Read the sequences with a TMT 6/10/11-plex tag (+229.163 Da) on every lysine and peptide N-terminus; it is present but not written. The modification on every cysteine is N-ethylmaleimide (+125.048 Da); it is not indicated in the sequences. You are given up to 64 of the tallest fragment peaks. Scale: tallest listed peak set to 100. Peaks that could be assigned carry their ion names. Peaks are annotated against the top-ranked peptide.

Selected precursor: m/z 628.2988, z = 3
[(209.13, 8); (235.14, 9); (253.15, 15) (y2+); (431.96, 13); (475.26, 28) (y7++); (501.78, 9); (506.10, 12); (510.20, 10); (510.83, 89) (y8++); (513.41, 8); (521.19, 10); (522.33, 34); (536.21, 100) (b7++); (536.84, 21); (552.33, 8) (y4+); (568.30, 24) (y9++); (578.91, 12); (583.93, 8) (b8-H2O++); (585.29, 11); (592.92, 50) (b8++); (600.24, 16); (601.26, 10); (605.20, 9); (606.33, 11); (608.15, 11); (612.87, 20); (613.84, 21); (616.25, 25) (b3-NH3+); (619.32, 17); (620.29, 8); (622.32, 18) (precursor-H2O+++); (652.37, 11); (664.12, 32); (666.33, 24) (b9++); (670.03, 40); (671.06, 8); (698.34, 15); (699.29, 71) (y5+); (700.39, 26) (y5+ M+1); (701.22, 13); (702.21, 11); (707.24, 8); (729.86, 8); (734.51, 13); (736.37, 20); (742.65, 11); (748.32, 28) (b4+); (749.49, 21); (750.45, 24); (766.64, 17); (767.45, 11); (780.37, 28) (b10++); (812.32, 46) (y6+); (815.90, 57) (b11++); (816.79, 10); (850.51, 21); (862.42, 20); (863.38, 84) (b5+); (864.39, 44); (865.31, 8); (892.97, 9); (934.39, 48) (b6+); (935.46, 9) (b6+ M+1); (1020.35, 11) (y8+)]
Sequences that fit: {"FQQDDAHIFCAPH": "99%"}
PTMs: only the fixed ones
Chemical formula: C82[13C]4H120N21[15N]O24S
Calculated monoisotopic mass: 1881.8671 Da
Bonds covered: 8 of 12
From protein: Threonine--tRNA ligase, mitochondrial (Tars2, Q3UQ84)
Location: 459-471
Precursor neutral mass: 1881.875 Da
Termini: one end was not made by the enzyme

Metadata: The biological source of the sample is Mus musculus. Digestion was done with trypsin. The measurements used LTQ Orbitrap Velos as the mass spectrometer and CID for fragmentation. MS2 resolution: low (0.5 m/z tolerance).